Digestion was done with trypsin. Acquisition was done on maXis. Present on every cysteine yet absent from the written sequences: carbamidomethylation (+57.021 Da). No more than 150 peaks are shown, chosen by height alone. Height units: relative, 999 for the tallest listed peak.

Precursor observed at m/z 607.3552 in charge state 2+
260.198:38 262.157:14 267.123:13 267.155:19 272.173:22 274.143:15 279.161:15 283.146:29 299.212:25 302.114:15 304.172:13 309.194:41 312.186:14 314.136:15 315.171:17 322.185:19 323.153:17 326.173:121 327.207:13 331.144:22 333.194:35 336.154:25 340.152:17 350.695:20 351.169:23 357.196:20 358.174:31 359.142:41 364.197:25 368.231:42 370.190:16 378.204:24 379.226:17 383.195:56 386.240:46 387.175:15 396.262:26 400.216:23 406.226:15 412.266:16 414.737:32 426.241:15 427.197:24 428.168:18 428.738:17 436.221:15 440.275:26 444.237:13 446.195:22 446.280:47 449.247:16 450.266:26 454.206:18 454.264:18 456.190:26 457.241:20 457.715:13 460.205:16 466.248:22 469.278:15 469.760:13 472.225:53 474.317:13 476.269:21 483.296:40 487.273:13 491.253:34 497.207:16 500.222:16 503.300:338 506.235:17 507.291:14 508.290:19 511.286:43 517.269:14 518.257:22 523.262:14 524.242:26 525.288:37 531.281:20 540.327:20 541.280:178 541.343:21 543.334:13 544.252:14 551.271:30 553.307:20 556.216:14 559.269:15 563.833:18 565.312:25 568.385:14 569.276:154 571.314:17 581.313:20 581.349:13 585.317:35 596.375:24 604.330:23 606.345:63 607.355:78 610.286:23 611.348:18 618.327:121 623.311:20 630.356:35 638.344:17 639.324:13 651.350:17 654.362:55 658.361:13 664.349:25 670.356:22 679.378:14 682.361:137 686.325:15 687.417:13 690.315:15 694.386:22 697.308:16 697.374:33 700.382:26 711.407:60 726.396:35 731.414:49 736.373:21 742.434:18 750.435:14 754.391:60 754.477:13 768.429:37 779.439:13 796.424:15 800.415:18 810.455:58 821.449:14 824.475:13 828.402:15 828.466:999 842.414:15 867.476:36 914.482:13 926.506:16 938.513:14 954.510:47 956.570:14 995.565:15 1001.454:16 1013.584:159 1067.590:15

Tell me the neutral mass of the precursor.
Taking the proton mass 1.00728 off the m/z and then multiplying by 2 gives 1212.696 Da.

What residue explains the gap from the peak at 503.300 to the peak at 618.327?
They sit 115.027 apart, and that matches aspartate (D) (residue mass 115.027).

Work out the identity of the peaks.
mz,ion
260.198,y2
446.280,y3
503.300,y4
618.327,y5
731.414,y6
828.466,y7
414.737,y7^2
956.570,y8
1013.584,y9
507.291,y9^2
563.833,y10^2
386.240,b4
483.296,b5
596.375,b6
711.407,b7
768.429,b8
954.510,b9
1067.590,b10
810.455,y7-18
406.226,y7-17^2
995.565,y9-18
368.231,b4-18
694.386,b7-17
568.385,a6
607.355,precursor^2
299.212,IGK internal
326.173,PLD internal
357.196,GWL internal
383.195,PLDG internal
396.262,IGKP internal
472.225,LDGW internal
569.276,PLDGW internal
682.361,PLDGWL internal

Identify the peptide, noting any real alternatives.
SIGKPLDGWLK
Confidence: 99%

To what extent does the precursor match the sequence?
That is an error of +7.6 ppm, since the calculated m/z is 607.3506.

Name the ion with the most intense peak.
m/z 828.466 is assigned as y7, that is, the last 7 residues (PLDGWLK), charge 1+.

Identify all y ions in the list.
y2, y3, y4, y5, y6, y7, y8, y9 and y10.

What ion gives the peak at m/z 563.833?
The peak at m/z 563.833 comes from y10^2, that is, the last 10 residues (IGKPLDGWLK), charge 2+.